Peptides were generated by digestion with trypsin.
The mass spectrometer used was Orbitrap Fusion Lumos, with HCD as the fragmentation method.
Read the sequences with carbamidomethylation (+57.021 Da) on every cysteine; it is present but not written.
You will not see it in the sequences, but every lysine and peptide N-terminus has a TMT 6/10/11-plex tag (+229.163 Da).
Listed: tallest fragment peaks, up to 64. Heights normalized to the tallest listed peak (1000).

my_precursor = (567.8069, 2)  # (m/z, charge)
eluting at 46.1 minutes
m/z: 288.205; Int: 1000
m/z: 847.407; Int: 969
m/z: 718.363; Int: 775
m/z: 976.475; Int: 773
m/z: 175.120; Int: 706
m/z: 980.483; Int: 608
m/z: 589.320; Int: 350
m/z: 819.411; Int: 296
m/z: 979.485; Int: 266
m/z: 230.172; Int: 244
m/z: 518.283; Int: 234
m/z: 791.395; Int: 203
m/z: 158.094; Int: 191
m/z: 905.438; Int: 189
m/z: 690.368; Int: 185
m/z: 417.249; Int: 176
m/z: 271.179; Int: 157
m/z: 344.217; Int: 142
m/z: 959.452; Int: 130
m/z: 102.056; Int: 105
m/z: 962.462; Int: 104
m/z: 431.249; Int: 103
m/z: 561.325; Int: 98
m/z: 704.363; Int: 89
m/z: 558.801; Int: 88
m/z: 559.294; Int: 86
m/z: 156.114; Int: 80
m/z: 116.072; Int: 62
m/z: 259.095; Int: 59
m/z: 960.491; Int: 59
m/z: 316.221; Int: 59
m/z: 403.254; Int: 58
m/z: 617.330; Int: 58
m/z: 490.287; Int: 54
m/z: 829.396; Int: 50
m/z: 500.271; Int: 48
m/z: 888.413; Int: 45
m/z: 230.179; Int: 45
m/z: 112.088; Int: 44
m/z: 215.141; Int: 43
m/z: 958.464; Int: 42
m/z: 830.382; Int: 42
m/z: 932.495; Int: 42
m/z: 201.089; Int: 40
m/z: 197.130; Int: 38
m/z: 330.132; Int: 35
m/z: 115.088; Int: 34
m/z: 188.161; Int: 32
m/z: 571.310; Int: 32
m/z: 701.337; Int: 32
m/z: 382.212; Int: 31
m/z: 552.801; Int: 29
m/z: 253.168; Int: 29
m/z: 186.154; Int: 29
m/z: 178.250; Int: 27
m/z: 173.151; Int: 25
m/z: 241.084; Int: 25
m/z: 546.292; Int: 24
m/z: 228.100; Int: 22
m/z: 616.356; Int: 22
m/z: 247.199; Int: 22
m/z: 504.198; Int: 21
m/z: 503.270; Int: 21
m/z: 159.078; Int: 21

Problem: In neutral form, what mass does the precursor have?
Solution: Evaluating 2 × (m/z − 1.00728) gives 1133.599 Da.

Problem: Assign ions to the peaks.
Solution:
175.12,y_1
288.21,y_2
417.25,y_3
546.29,y_4
617.33,y_5
704.36,y_6
791.40,y_7
344.22,b_1
431.25,b_2
518.28,b_3
589.32,b_4
718.36,b_5
847.41,b_6
960.49,b_7
158.09,y_1-NH3
271.18,y_2-NH3
500.27,b_3-H2O
571.31,b_4-H2O
701.34,b_5-NH3
829.40,b_6-H2O
830.38,b_6-NH3
316.22,a_1
403.25,a_2
490.29,a_3
561.33,a_4
690.37,a_5
819.41,a_6
932.50,a_7
558.80,prec-H2O++
559.29,prec-NH3++
159.08,int(SA)
201.09,int(AE)
241.08,int(EE-H2O)
259.10,int(EE)
330.13,int(AEE)
102.06,imm(E)
112.09,imm(R-NH3)
230.17,tag ion

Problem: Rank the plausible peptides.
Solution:
- NSSAEEIR: near certain

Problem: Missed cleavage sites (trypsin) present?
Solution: None were missed.